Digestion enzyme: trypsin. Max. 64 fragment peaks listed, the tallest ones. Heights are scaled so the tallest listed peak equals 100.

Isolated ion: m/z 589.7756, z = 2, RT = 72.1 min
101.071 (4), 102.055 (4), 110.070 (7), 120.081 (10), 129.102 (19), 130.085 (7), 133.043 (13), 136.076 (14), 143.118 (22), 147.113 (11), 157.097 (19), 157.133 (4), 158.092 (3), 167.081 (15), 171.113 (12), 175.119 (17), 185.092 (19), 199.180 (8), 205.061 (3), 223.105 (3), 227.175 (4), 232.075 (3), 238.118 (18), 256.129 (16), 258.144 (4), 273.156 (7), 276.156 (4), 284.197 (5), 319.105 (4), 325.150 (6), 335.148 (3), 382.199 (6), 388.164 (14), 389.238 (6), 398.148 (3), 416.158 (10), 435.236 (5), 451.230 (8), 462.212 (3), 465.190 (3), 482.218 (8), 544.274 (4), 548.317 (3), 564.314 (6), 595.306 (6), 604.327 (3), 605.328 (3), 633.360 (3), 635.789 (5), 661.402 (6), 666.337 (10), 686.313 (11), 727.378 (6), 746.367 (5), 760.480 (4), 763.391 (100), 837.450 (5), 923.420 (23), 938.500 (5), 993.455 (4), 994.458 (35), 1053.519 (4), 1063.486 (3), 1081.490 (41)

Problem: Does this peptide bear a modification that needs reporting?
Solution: Yes. On the peptide: carbamidomethylation on C4 and carbamidomethylation on C9.

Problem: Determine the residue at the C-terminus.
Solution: Arginine (R).

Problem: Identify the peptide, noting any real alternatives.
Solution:
  PSAC[+57.0215]PALFC[+57.0215]R (prob. 99%)

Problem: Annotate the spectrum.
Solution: y1 175.119, y2 335.148, y3 482.218, y4 595.306, y5 666.337, y6 763.391, y6^2 382.199, y7 923.420, y7^2 462.212, y8 994.458, y9 1081.490, b2 185.092, b3 256.129, b4 416.158, y1-NH3 158.092, y3-NH3 465.190, y6-NH3 746.367, y9-H2O 1063.486, b2-H2O 167.081, b3-H2O 238.118, b4-H2O 398.148, a2 157.097, a4 388.164, internal-AC[+57.0215] 232.075, internal-SAC[+57.0215] 319.105, Imm-F 120.081, Imm-C(cam) 133.043

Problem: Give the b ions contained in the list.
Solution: b2, b3 and b4.

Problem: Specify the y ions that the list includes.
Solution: y1, y2, y3, y4, y5, y6, y7, y8 and y9.

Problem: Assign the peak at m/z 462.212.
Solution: The ion at m/z 462.212 is y7^2, corresponding to the last 7 residues (CPALFCR), charge 2+.